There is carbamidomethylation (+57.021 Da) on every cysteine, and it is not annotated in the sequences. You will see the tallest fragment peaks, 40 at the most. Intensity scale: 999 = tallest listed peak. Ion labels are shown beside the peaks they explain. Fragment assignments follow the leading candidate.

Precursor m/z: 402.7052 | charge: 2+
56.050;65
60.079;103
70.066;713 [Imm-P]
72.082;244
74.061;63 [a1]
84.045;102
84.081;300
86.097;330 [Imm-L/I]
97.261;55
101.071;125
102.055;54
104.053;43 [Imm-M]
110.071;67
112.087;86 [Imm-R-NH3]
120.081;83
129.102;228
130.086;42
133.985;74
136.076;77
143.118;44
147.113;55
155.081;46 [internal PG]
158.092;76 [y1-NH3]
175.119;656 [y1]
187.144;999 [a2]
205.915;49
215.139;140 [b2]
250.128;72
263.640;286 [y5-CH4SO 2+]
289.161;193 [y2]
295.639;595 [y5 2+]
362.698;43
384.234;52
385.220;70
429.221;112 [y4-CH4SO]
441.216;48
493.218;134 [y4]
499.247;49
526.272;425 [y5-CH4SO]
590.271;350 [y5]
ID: TLPGM(+15.99)NR (confidence 95%)
Monoisotopic mass: 803.3960 Da
Mass error: -0.2 ppm
Intensity explained: 71%
Bonds covered: 4 of 6
Measured neutral mass: 803.396 Da

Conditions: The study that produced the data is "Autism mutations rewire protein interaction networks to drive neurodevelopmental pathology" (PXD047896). The sample was taken from Homo sapiens. The digest was prepared with trypsin. Fragmented using HCD.